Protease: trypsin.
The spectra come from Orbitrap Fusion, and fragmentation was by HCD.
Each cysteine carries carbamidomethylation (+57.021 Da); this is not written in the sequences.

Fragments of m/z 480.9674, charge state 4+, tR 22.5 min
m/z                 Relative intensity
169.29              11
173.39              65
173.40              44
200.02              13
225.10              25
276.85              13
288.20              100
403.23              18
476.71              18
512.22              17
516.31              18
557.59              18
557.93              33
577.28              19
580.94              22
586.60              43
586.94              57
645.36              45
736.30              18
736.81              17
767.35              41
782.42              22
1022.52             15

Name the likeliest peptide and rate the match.
YSHHEDGPSQ(deam)HEIDLR
Confidence: 85%

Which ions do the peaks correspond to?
{"288.20": "y2", "586.94": "y15³⁺+i", "645.36": "y5", "586.60": "y15³⁺", "767.35": "y13²⁺", "225.10": "internal SH", "782.42": "y6", "476.71": "precursor-NH3⁴⁺", "557.59": "y14³⁺", "516.31": "y4", "403.23": "y3"}

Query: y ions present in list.
y2, y3, y4, y5, y6, y13, y14 and y15.

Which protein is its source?
Putative glutamine synthetase 2 (glnA2, A0A0D8FVH3), residues 181 to 196.

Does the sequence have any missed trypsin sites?
Zero missed sites.